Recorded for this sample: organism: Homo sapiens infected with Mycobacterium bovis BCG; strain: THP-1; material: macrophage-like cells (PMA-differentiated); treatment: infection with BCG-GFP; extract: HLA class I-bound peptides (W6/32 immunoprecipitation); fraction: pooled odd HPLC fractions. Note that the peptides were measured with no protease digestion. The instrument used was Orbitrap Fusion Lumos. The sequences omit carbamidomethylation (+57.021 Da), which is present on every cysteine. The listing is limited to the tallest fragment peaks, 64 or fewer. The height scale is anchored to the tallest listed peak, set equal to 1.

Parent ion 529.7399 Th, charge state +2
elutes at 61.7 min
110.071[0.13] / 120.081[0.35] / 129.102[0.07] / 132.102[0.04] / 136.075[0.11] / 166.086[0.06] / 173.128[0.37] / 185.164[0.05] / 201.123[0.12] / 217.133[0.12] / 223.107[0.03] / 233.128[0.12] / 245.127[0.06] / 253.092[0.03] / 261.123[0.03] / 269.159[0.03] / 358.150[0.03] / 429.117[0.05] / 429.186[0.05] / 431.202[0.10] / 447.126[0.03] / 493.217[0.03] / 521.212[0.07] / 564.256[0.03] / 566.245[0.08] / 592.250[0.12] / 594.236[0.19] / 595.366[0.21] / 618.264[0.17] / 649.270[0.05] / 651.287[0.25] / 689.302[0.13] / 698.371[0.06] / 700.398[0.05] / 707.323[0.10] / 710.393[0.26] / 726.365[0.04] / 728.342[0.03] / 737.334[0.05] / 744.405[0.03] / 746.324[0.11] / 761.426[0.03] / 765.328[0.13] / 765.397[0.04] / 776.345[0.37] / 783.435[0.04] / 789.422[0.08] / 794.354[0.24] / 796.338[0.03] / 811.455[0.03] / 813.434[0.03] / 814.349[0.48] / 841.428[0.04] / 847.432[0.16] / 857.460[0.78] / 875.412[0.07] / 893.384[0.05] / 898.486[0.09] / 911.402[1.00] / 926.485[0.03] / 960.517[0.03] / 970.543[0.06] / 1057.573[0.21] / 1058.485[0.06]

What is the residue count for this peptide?
Length: 9 residues.

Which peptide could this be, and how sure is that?
FPYGYHAGF
Certainty: very high, 99%
Alternatives: none

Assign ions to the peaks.
y8 = 911.40; y7 = 814.35; imm. F = 120.08; y6 = 651.29; internal-PYGYH = 618.26; b6 = 765.33; imm. H = 110.07; internal-PYGYHA = 689.30; a2 = 217.13; imm. Y = 136.08; y4 = 431.20; internal-YGYH = 521.21; y1 = 166.09; b2 = 245.13; b8 = 893.38; internal-GYHA = 429.19; a6 = 737.33; internal-GYH = 358.15; y2 = 223.11
Further peaks fit a co-eluting peptide: SLFDARVHL, 2+, precursor 529.29. Ions: y1 = 132.10; b2 = 201.12; y2 = 269.16; y5 = 595.37; y6 = 710.39; b7 = 789.42; y7 = 857.46; b8 = 926.49; y8 = 970.54